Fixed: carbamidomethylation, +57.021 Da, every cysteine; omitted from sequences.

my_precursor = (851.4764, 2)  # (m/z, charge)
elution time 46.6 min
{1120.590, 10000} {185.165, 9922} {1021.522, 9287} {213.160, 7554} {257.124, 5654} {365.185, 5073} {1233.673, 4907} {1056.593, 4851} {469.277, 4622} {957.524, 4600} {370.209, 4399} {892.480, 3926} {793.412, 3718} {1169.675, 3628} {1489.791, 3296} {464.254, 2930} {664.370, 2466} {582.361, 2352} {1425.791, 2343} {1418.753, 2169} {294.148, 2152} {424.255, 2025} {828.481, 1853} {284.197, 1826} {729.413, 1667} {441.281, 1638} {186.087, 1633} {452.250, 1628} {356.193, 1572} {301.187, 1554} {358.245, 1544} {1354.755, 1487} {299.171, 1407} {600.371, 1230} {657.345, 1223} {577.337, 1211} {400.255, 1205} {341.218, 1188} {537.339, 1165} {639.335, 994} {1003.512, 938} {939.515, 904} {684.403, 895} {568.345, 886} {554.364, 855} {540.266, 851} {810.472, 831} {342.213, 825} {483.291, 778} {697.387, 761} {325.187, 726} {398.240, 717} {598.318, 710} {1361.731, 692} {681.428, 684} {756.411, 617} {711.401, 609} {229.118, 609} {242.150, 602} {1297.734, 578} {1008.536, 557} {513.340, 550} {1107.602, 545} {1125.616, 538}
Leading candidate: VIAGQLVEVESLVAM(ox)K, 99%
Mods: oxidation on M15
Elemental formula: C75H132N18O24S
Theoretical neutral mass: 1700.9383 Da
Explained intensity: 88%
Backbone bonds with an ion: 13 of 15
Species: Chaetomium thermophilum
Precursor neutral mass: 1700.938 Da
Stretches of unproven order: V1-I2, M15-K16
Peak annotations:
{1120.590, 10000} [y10] {185.165, 9922} [a2] {1021.522, 9287} [y9] {213.160, 7554} [b2] {257.124, 5654} [internal AGQ] {365.185, 5073} [y3] {1233.673, 4907} [y11] {1056.593, 4851} [y10-CH4SO] {469.277, 4622} [b5] {957.524, 4600} [y9-CH4SO] {370.209, 4399} [internal IAGQ] {892.480, 3926} [y8] {793.412, 3718} [y7] {1169.675, 3628} [y11-CH4SO] {1489.791, 3296} [y14] {464.254, 2930} [y4] {664.370, 2466} [y6] {582.361, 2352} [b6] {1425.791, 2343} [y14-CH4SO] {1418.753, 2169} [y13] {294.148, 2152} [y2] {424.255, 2025} [?] {828.481, 1853} [y8-CH4SO] {284.197, 1826} [b3] {729.413, 1667} [y7-CH4SO] {441.281, 1638} [a5] {186.087, 1633} [internal GQ] {452.250, 1628} [b5-NH3] {356.193, 1572} [?] {301.187, 1554} [y3-CH4SO] {358.245, 1544} [?] {1354.755, 1487} [y13-CH4SO] {299.171, 1407} [internal GQL] {600.371, 1230} [y6-CH4SO] {657.345, 1223} [?] {577.337, 1211} [y5] {400.255, 1205} [y4-CH4SO] {341.218, 1188} [b4] {537.339, 1165} [?] {639.335, 994} [?] {1003.512, 938} [y9-H2O] {939.515, 904} [?] {684.403, 895} [?] {568.345, 886} [?] {554.364, 855} [a6] {540.266, 851} [?] {810.472, 831} [b8] {342.213, 825} [?] {483.291, 778} [?] {697.387, 761} [?] {325.187, 726} [?] {398.240, 717} [internal GQLV] {598.318, 710} [?] {1361.731, 692} [y12] {681.428, 684} [b7] {756.411, 617} [?] {711.401, 609} [?] {229.118, 609} [internal VE] {242.150, 602} [internal QL] {1297.734, 578} [y12-CH4SO] {1008.536, 557} [?] {513.340, 550} [y5-CH4SO] {1107.602, 545} [b11-H2O] {1125.616, 538} [b11]

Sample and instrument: Source species: Thermochaetoides thermophila. Sample details: material: purified mitochondrial complex I. Digestion was done with trypsin. The measurements used Orbitrap Fusion Lumos as the mass spectrometer and HCD for fragmentation.